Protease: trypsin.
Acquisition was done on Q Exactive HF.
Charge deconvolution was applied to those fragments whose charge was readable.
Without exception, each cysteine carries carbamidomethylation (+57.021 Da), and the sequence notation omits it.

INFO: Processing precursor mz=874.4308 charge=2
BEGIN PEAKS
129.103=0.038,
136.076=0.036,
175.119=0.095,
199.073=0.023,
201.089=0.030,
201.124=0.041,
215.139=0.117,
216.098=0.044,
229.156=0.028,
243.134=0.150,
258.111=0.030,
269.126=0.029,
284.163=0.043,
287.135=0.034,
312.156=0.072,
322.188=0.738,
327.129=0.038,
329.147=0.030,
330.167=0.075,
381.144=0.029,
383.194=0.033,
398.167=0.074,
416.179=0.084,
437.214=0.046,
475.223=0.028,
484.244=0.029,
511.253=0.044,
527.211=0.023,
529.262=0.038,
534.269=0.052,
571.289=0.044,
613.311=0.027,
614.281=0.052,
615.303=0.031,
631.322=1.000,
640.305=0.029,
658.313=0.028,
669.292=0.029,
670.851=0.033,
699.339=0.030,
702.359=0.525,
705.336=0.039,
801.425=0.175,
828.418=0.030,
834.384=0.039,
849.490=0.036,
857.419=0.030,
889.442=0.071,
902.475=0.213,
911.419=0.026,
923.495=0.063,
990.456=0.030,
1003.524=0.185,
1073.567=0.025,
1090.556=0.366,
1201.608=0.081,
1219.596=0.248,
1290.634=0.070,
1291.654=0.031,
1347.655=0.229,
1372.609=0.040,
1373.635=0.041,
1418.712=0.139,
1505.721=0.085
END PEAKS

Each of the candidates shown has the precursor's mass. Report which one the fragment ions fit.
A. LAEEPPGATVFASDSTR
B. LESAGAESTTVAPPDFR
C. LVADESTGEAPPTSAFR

B, namely LESAGAESTTVAPPDFR. Counting the matched b and y ions gives 1 for A, 17 for B and 3 for C.

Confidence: secure
Annotation: 631.32 -> y5, 322.19 -> y2, 702.36 -> y6, 1090.56 -> y10, 1219.60 -> y11, 1347.66 -> y13, 902.48 -> y8, 1003.52 -> y9, 801.43 -> y7, 243.13 -> b2, 215.14 -> a2, 175.12 -> y1, 1505.72 -> y15, 330.17 -> b3, 312.16 -> b3-H2O, 1290.63 -> y12, 534.27 -> y4, 437.21 -> y3, 216.10 -> internal SAG, 511.25 -> b6-H2O, 201.12 -> internal TV, 529.26 -> b6, 287.14 -> internal SAGA, 383.19 -> b4-H2O, 201.09 -> internal AE, 329.15 -> internal AGAE, 258.11 -> internal GAE, 613.31 -> y5-H2O